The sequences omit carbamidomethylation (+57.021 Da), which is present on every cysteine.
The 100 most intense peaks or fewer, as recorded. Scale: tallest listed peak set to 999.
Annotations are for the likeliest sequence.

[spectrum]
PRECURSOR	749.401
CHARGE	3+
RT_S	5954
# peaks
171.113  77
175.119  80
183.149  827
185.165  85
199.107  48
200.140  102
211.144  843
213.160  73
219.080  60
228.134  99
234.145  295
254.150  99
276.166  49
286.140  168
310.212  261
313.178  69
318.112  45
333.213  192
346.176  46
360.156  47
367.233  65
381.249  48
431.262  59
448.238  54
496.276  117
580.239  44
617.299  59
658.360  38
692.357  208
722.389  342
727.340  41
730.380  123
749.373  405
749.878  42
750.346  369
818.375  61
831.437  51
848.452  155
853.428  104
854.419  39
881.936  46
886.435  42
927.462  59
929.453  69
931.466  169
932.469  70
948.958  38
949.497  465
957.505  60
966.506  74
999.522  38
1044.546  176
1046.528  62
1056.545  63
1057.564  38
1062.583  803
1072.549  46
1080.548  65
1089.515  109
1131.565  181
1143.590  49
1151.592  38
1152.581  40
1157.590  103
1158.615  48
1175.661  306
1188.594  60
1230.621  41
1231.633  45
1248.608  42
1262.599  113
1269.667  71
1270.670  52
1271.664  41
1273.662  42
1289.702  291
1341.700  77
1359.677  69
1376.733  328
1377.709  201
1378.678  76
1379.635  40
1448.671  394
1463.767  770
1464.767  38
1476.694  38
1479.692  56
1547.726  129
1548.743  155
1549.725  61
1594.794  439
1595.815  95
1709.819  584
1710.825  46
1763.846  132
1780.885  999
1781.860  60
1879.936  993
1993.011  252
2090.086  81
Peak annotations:
- y2, 234.145
- y3, 333.213
- y4, 448.238
- y6, 692.357
- y7, 848.452
- y8, 949.497
- y9, 1062.583
- y10, 1175.661
- y11, 1289.702
- y12, 1376.733
- y13, 1463.767
- y14, 1594.794
- y15, 1709.819
- y16, 1780.885
- y17, 1879.936
- y18, 1993.011
- y19, 2090.086
- y20+++, 730.380
- b3, 254.150
- b4, 367.233
- b18++, 957.505
- y7-NH3, 831.437
- y16-NH3, 1763.846
- y16-H2O++, 881.936
- y17-H2O++, 931.466
- b18-NH3++, 948.958
- internal MS, 219.080
- internal NI, 228.134
- internal PLVA, 381.249
- y13 isotope, 1464.767
- y15 isotope, 1710.825
Top candidate: GVPLVADMSSNILTRPFDVSK (secure)
Modifications: none; Chemical formula: C99H164N26O31S; Monoisotopic mass: 2245.1777 Da; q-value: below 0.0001; Source protein: phosphoserine transaminase (g.21262, A0A1B6FLF7); Protein positions: 66-86; Precursor neutral mass: 2245.181 Da
Probably mixed in: TPFLLSGTDYANLMPHELAR (3+), giving b2 199.107, y6 722.389, y7 853.428, y8 966.506, y9 1080.548, y10 1151.592

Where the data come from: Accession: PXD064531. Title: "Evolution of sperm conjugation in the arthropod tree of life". Experimental condition: organism: Cuerna striata; material: spermatostyles (pooled from several males); extract: SDS-PAGE gel slice, in-gel tryptic digest; fraction: gel slice 3. The sample was digested using trypsin. Measured on Orbitrap Fusion Lumos.